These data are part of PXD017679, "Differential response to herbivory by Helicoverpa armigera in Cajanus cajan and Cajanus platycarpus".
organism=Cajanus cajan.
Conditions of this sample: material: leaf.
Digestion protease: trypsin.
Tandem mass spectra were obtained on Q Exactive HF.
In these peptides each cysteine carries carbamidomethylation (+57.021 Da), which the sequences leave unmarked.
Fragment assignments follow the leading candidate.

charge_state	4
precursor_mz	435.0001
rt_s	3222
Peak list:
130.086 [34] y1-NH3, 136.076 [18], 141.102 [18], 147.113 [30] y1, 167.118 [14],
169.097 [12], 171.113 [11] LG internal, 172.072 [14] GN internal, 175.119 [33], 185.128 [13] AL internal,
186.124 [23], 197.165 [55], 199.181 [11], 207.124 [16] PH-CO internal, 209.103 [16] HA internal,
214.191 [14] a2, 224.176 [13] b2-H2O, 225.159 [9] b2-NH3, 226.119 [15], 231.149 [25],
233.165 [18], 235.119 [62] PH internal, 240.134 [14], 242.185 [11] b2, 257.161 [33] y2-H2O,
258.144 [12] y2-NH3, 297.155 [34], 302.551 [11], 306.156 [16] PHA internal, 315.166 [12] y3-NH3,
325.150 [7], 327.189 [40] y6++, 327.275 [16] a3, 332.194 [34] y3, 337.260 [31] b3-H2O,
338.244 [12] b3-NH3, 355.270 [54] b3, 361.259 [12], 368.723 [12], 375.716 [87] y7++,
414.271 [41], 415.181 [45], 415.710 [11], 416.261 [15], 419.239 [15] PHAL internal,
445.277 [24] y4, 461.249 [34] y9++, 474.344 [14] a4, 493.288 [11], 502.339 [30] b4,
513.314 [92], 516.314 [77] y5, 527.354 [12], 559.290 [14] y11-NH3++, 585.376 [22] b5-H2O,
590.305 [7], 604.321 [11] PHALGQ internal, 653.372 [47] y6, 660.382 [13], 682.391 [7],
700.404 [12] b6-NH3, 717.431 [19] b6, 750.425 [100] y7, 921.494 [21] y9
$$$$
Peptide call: KIIFTNVGNPHALGQK
Probability correct: 99%
PTMs: none | Molecular formula: C79H129N23O21 | Calculated mass: 1735.9733 Da | Explained intensity: 64% | Backbone bonds with an ion: 11 of 15 | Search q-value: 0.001 | Protein match: Alanine aminotransferase 2 (KK1_012566, A0A151TGW4) | Location: 39-54 | Taxon: Cajanus cajan | Measured neutral mass: 1735.971 Da | Order not fixed by the main ion series: K1-I2, T5-N6, G8-N9, G14-Q15